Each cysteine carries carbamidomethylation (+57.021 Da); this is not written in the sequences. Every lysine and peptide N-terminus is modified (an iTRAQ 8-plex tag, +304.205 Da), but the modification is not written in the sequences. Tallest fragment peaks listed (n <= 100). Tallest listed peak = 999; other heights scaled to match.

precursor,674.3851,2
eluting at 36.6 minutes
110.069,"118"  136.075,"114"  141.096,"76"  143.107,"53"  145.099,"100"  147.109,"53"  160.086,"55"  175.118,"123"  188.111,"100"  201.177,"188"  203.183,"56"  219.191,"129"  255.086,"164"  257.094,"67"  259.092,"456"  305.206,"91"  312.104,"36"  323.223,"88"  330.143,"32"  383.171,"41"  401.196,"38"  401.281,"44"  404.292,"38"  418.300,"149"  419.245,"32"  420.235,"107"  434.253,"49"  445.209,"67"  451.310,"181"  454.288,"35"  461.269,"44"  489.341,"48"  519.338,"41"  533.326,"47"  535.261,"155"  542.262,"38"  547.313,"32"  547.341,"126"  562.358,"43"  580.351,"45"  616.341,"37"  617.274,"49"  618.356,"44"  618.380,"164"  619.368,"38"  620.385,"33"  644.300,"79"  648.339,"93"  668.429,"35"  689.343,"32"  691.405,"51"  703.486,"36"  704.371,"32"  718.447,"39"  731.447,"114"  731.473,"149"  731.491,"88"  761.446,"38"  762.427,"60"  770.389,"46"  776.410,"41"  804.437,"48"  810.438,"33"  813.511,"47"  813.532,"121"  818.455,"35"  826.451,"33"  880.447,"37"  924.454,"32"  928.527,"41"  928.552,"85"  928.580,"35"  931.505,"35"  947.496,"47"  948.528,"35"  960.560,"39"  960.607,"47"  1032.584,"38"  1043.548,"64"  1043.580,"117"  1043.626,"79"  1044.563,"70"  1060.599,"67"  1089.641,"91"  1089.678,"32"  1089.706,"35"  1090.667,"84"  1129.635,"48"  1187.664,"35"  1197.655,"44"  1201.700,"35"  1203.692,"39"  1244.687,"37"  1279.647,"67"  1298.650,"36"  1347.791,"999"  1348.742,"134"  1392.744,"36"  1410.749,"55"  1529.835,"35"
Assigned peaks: y1 = 175.118, y3 = 401.281, y7 = 813.511, y8 = 928.552, b1 = 420.235, b2 = 535.261, b3 = 648.339, b4 = 761.446, b5 = 818.455, b6 = 947.496, b7 = 1060.599, b7-17 = 1043.548, a7 = 1032.584
Best candidate: DN[Deamidated]LIGEIIR
Match probability: 0.85
Other contenders: something else 0.15
Modified residues: deamidation on N2; Molecular formula: C52[13C]7H102N15[15N]O19; Intensity explained: 12%; Backbone bonds with an ion: 8 of 8; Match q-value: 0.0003; Protein match: V-type proton ATPase catalytic subunit A (Ahy_A04g021649, A0A445DLJ6); Residues the ladder does not order: none

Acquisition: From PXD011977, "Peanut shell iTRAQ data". This sample is of Arachis hypogaea origin. For digestion, trypsin was used. What were the spectra measured on? TripleTOF 5600.